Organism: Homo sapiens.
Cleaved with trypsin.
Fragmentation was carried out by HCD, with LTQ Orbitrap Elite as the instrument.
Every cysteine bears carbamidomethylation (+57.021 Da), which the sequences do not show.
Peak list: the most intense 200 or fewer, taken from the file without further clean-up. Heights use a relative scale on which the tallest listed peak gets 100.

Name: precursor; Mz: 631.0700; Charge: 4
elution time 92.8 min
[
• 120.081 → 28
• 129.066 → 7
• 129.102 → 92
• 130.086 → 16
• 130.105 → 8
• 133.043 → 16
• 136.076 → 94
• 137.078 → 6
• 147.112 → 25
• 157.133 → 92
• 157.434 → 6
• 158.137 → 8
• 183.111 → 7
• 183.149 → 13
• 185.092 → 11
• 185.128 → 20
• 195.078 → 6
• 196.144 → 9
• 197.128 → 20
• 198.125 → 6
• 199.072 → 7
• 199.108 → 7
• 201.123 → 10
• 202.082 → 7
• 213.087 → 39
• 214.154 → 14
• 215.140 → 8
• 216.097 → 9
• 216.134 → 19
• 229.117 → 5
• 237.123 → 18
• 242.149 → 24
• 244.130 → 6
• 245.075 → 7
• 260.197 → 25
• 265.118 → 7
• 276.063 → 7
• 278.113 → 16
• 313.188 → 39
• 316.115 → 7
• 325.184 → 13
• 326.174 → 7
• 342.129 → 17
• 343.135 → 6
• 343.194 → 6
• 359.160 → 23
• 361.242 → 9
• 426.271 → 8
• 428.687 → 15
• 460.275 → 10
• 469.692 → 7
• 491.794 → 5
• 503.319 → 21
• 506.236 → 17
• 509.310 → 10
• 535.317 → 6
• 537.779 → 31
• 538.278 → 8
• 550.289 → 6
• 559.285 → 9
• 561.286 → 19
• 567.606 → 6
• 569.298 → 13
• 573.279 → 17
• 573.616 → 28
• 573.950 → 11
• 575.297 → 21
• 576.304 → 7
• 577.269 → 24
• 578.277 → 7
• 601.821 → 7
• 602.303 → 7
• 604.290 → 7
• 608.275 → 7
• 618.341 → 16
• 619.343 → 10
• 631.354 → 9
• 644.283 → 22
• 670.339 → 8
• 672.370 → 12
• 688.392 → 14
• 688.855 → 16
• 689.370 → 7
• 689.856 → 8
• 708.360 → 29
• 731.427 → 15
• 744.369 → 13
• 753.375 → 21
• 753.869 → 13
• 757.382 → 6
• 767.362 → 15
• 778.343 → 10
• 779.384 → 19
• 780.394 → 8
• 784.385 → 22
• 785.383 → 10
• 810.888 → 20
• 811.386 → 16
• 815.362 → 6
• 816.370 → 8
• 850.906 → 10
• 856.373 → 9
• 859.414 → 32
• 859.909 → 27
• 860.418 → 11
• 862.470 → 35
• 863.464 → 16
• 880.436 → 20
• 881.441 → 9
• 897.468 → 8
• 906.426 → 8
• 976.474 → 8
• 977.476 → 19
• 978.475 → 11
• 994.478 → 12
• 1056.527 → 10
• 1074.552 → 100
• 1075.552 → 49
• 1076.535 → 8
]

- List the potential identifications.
    AIQLTYNPDESSKPN[Deamidated]MIDAATLK	very strong

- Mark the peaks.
  y10 = 1074.552 | immonium Y = 136.076 | y1-H2O = 129.102 | a2 = 157.133 | y10 13C = 1075.552 | b3 = 313.188 | int PD = 213.087 | y8 = 862.470 | y16²⁺ = 859.414 | y10²⁺ = 537.779 | y16³⁺ 13C = 573.616 | y16²⁺ 13C = 859.909 | y2 = 260.197 | y1 = 147.112 | int IQ = 242.149 | int PDESSK = 644.283 | y14²⁺ = 753.375 | y5 = 503.319 | int LT-H2O = 197.128 | y15²⁺ = 810.888 | b2 = 185.128 | y9 = 977.476 | int SK = 216.134 | int TY-CO = 237.123 | y16³⁺ = 573.279 | int PDE = 342.129 | y1-NH3 = 130.086 | int YN = 278.113 | y15²⁺ 13C = 811.386 | y13²⁺ = 688.855 | y6 = 618.341 | y7 = 731.427 | int IQ-CO = 214.154 | int QLT-H2O = 325.184 | y14-H2O²⁺ = 744.369 | b6-H2O = 672.370 | y9 13C = 978.475 | int PD-CO = 185.092 | y16³⁺ 13C2 = 573.950 | y16²⁺ 13C2 = 860.418 | b5-H2O = 509.310 | y16-NH3²⁺ = 850.906 | y10-H2O = 1056.527 | int ID-CO = 201.123 | y6 13C = 619.343 | y3 = 361.242 | y1-H2O 13C = 130.105 | int LT = 215.140 | b4 = 426.271 | y10²⁺ 13C = 538.278 | a2 13C = 158.137 | y11²⁺ = 601.821 | int DE = 245.075 | int TY = 265.118 | immonium Y 13C = 137.078 | int PDE 13C = 343.135 | int AAT = 244.130 | int QLT = 343.194 | int ID = 229.117

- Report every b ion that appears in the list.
  b2, b3 and b4.

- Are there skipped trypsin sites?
  Zero.

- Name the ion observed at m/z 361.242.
  m/z 361.242 is due to y3, that is, the last 3 residues (TLK), charge 1+.

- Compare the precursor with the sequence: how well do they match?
  The m/z should be 631.0677 in theory, so the error is +3.6 ppm.